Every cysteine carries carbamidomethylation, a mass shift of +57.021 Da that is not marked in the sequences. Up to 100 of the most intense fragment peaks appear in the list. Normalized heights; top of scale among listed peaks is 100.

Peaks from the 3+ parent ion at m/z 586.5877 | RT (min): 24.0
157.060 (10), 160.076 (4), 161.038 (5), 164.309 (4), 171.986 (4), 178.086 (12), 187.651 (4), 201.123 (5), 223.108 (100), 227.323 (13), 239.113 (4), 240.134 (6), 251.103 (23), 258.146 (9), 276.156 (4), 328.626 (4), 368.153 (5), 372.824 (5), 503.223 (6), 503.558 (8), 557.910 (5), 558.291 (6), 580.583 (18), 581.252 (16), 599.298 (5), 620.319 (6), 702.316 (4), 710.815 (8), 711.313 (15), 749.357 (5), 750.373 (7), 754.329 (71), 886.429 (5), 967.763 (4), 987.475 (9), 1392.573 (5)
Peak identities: 201.123 int(TV), 223.108 a2, 251.103 b2, 258.146 y2-18, 276.156 y2, 503.223 y13^3, 503.558 y13^3 13C, 580.583 parent-18^3, 620.319 y6, 710.815 y12^2, 754.329 y13^2, 886.429 y8
Best hit: SYSCQVM[Oxidation]HEGSTVEK
Confidence in the match: very likely
PTMs: oxidation on M7 | Formula: C71H112N20O28S2 | Calculated monoisotopic mass: 1756.7396 Da | Mass error: +0.9 ppm | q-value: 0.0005 | Precursor neutral mass: 1756.741 Da | Stretches of unproven order: S1-Y2, C4-M7, H8-E9, G10-V13, E14-K15

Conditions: Experimental condition: material: plasma. Digest: trypsin. The experiment used HCD for fragmentation.